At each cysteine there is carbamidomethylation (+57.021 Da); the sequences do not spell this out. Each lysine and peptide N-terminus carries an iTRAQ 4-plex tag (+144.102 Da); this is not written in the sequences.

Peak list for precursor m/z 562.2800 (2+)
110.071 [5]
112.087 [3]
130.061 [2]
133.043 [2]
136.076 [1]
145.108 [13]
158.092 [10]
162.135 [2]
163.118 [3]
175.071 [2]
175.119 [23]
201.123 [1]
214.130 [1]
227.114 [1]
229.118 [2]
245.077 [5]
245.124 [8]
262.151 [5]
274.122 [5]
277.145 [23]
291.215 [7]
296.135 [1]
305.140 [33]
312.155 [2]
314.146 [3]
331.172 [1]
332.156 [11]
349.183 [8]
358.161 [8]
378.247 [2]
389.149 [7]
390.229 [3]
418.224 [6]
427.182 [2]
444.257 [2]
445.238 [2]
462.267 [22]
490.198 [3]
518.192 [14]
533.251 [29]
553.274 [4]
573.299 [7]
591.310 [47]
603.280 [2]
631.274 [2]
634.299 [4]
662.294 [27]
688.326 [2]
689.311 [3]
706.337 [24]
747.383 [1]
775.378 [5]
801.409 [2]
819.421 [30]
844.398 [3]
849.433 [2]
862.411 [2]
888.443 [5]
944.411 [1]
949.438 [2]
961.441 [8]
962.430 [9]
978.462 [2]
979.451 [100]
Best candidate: CIDEISSR 0.99
PTMs: only the fixed ones
Elemental formula: C42[13C]3H78N13[15N]O17S
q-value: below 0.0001
Protein match: Outer dense fiber protein 1 (Odf1, Q61999)
Taxon: Mus musculus
Observed mass: 1122.545 Da
Order not fixed by the main ion series: none
Assignments:
112.09 imm R-NH3
133.04 imm C(cam)
145.11 tag ion
158.09 y1-NH3
175.07 internal SS
175.12 y1
201.12 internal IS
229.12 internal ID
245.08 internal DE
245.12 y2-NH3
262.15 y2
277.15 a1
305.14 b1
331.17 y3-H2O
332.16 y3-NH3
349.18 y3
358.16 internal IDE
390.23 a2
418.22 b2
444.26 y4-H2O
445.24 y4-NH3
462.27 y4
533.25 b3
553.27 precursor-H2O 2+
573.30 y5-H2O
591.31 y5
634.30 a4
662.29 b4
688.33 y6-H2O
689.31 y6-NH3
706.34 y6
747.38 a5
775.38 b5
801.41 y7-H2O
819.42 y7
844.40 b6-H2O
862.41 b6
949.44 b7

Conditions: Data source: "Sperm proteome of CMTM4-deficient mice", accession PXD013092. The sample material stems from Mus musculus. Experimental condition: material: sperm; itraq mix: Cmtm4 knockout and wild type. Protein cleavage by trypsin. Note that the instrument was Q Exactive.